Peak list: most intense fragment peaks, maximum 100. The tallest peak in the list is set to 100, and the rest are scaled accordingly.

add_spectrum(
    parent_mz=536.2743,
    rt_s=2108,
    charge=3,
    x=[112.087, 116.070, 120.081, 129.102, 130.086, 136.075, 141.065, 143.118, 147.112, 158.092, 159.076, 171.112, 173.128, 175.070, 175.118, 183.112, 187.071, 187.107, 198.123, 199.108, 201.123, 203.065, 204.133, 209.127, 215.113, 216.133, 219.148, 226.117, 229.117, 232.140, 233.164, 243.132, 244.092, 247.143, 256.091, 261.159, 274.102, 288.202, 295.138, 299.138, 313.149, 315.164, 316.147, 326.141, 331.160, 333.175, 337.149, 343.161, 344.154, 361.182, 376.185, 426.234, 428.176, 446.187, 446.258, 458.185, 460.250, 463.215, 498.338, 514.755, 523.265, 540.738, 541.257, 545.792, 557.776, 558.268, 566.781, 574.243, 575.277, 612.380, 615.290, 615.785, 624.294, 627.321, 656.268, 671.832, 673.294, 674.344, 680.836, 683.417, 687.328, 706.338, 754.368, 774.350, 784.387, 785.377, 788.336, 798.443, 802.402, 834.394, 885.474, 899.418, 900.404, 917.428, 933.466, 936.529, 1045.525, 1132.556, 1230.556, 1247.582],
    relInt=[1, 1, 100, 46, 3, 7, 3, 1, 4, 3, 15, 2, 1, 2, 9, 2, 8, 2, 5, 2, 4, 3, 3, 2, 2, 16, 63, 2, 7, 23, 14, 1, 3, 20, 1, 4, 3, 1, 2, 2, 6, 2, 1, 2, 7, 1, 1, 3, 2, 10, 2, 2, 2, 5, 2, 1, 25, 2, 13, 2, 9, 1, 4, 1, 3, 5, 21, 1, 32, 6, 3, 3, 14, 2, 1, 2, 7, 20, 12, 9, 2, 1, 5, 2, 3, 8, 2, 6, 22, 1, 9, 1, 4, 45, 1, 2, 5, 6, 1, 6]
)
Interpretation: VFLDSKDQVDVEGR
How sure: 0.99
PTMs: none
Formula: C69H111N19O25
Calculated mass: 1605.7999 Da
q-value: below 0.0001
Observed mass: 1605.801 Da
Residues whose order the peaks leave open: none
Ion assignments:
ion	m/z
immonium F	120.08
a2	219.15
y8	917.43
y5	575.28
y4	460.25
y2	232.14
y7	802.40
y10 2+	566.78
b2	247.14
y6	674.34
SK internal	216.13
EG-CO internal	159.08
y11 2+	624.29
FL-CO internal	233.16
y12 2+	680.84
y3	361.18
y9 2+	523.27
y1	175.12
y7-NH3	785.38
EG internal	187.07
DSK internal	331.16
LD internal	229.12
DSK-H2O internal	313.15
y11	1247.58
y10	1132.56
SK-H2O internal	198.12
y13 2+	754.37
y10-NH3 2+	558.27
DSKD internal	446.19
y9	1045.53
LD-CO internal	201.12
y8-NH3	900.40
FL internal	261.16
y1-NH3	158.09
DQ internal	244.09
DS internal	203.07
y7-H2O	784.39
y11-NH3 2+	615.79
y11-H2O 2+	615.29
y10-H2O 2+	557.78
DQV internal	343.16
FLD internal	376.19
y12-H2O 2+	671.83
y2-NH3	215.11
y3-NH3	344.15
FLDS internal	463.22
y9-NH3 2+	514.76
DS-CO internal	175.07
DQVD internal	458.19
LDS internal	316.15
b8	933.47
y8-H2O	899.42
y11-NH3	1230.56
immonium R-NH3	112.09

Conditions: Origin (species): Phaeodactylum tricornutum. Sample conditions: material: cells. enzyme=trypsin. Run on Q Exactive Plus.